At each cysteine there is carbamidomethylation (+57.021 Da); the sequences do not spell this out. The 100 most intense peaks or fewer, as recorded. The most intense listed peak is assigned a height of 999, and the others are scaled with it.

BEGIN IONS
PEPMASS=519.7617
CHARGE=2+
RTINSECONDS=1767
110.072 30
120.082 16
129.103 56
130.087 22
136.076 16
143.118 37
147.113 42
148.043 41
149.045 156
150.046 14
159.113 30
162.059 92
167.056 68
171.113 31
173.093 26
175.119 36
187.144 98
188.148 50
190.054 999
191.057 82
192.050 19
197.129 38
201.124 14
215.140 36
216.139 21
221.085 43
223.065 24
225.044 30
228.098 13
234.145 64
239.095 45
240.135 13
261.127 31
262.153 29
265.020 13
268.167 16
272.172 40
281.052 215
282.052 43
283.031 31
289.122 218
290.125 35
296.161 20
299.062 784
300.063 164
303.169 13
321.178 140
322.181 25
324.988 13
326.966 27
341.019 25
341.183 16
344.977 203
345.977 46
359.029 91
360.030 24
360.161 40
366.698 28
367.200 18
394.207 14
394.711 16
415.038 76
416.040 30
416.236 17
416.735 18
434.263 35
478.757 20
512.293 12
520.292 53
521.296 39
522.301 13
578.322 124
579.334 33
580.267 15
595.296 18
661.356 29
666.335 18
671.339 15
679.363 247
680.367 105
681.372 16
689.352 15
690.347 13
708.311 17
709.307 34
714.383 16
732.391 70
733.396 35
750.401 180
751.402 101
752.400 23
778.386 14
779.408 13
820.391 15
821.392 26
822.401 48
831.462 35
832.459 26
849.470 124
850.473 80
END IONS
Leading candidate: (ac)-M(ox)VATGSLSSK
How sure: almost certain
Other contenders: none in contention
Modified residues: acetylation on the N-terminus and oxidation on M1; Chemical formula: C42H75N11O17S; Precursor mass error: +2.4 ppm; Bond coverage: 8 of 9; Protein's organism: Homo sapiens; Order taken from the database: G5-S6
Matched peaks:
- y1+, 147.113
- y2+, 234.145
- y3+, 321.178
- y4+, 434.263
- y6+, 578.322
- y7+, 679.363
- y8+, 750.401
- y9+, 849.470
- b1+, 190.054
- b2+, 289.122
- b3+, 360.161
- y1-H2O+, 129.103
- y1-NH3+, 130.087
- y3-H2O+, 303.169
- y7-H2O+, 661.356
- y8-H2O+, 732.391
- y8-H2O++, 366.698
- y9-H2O+, 831.462
- y9-H2O++, 416.236
- b3-CH4SO+, 296.161
- a1+, 162.059
- a2+, 261.127
- internal VA-CO, 143.118
- internal VA, 171.113
- internal AT, 173.093
- internal SL, 201.124
- b1+ isotope, 191.057
- b2+ isotope, 290.125
- y3+ isotope, 322.181
- y8-H2O++ isotope, 367.200
- y9-H2O++ isotope, 416.735
- y7+ isotope, 680.367
- y7+ 2nd isotope, 681.372
- y8-H2O+ isotope, 733.396
- y8+ isotope, 751.402
- y8+ 2nd isotope, 752.400
- y9-H2O+ isotope, 832.459
- y9+ isotope, 850.473

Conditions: Species sampled: Homo sapiens. The peptides come from proteins digested with trypsin. Fragmentation method: HCD.